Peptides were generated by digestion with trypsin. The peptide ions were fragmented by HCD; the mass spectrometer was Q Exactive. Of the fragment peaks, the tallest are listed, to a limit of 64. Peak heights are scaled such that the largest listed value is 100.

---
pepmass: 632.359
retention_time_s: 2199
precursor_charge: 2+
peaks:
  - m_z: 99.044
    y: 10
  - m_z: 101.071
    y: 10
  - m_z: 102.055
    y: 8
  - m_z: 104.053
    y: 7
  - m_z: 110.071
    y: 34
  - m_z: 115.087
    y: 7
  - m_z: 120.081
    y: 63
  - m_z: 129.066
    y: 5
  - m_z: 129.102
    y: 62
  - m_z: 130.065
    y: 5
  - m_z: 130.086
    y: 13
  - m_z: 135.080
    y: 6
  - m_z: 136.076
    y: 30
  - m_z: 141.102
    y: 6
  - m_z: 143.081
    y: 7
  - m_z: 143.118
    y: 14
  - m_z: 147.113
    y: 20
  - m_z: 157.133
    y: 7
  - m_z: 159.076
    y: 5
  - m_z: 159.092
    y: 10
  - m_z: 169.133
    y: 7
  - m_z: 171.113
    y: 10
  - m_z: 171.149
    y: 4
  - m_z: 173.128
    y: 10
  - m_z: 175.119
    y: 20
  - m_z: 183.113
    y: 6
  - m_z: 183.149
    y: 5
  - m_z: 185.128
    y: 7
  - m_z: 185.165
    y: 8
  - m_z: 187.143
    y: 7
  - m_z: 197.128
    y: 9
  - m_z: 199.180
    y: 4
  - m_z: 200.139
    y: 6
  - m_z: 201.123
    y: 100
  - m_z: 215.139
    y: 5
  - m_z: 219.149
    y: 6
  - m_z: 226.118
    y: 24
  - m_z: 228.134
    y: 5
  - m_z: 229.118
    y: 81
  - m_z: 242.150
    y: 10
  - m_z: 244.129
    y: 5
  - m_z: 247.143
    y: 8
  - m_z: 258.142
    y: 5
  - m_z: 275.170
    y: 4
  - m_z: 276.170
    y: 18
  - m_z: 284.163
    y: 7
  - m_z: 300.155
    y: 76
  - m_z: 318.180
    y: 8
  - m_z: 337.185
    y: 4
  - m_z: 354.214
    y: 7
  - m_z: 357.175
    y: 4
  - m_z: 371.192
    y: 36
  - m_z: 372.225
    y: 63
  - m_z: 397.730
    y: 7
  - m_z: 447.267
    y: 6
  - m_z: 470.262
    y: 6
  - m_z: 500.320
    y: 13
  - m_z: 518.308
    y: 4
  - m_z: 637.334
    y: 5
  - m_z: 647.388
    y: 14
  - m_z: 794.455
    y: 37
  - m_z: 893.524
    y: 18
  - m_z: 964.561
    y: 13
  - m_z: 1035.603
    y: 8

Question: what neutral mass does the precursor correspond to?
From (m/z − 1.00728) × 2 we get 1262.703 Da.

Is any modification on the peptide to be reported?
None.

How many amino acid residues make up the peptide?
Its length is 11 residues.

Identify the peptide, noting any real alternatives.
#1 DLAAVFFKPQK	0.99

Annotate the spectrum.
imm(Q) 101.071, internal-AA-CO 115.087, imm(F) 120.081, y1-H2O 129.102, y1-NH3 130.086, internal-AA 143.081, internal-AV-CO 143.118, y1 147.113, internal-LA-CO 157.133, internal-AV 171.113, internal-LA 185.128, a2 201.123, internal-VF-CO 219.149, internal-PQ 226.118, b2 229.118, internal-AAV 242.150, internal-VF 247.143, y2-NH3 258.142, y2 275.170, internal-FK 276.170, b3 300.155, internal-AVF 318.180, y3-H2O 354.214, b4 371.192, y3 372.225, y6++ 397.730, y7++ 447.267, b5 470.262, y4 500.320, y9++ 518.308, y5 647.388, y6 794.455, y7 893.524, y8 964.561, y9 1035.603

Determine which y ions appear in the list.
y1, y2, y3, y4, y5, y6, y7, y8 and y9.